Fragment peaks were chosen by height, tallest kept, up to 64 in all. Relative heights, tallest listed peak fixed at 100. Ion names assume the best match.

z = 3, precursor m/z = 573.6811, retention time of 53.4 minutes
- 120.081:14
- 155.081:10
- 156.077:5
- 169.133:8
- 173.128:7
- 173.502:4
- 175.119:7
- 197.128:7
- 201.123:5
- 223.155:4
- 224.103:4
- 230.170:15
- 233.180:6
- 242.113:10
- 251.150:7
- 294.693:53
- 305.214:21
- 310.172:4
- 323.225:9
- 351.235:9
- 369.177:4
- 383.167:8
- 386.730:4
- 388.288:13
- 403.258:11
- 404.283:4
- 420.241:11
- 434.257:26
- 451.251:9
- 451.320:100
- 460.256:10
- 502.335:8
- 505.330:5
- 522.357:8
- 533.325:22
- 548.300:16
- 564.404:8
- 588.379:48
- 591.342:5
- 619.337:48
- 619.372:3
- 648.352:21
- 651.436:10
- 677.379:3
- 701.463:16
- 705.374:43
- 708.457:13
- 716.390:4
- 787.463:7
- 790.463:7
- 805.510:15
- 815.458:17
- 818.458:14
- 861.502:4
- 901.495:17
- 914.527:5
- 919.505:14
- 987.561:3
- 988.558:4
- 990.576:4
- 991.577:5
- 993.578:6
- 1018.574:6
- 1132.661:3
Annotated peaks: y1 (451.320); y2 (564.404); y3 (651.436); y4 (708.457); y5 (805.510); y5(2+) (403.258); b1 (420.241); b2 (548.300); b3 (619.337); b4 (716.390); b5 (815.458); b6 (914.527); a3 (591.342); a5 (787.463); PGS-H2O internal (224.103); PGS internal (242.113); whole tag (305.214)
Leading candidate: (tmtpro)-DQAPVVPGSLK(tmtpro)
Conf.: 99%
Modified residues: a TMTpro tag on the N-terminus and a TMTpro tag on K11 | Calculated mass: 1718.0224 Da | Error: -0.5 ppm | Backbone bonds with an ion: 10 of 10 | Source protein: Microtubule-associated protein 6 (Map6, Q63560) | Residues: 668-678 | Organism: Rattus norvegicus | Neutral mass: 1718.021 Da | Order not fixed by the main ion series: none

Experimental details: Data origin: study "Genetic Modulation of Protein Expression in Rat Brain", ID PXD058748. This sample is of Rattus norvegicus origin. Sample conditions: material: whole brain. Proteolytic enzyme: trypsin. Which instrument and fragmentation? Orbitrap Fusion and HCD.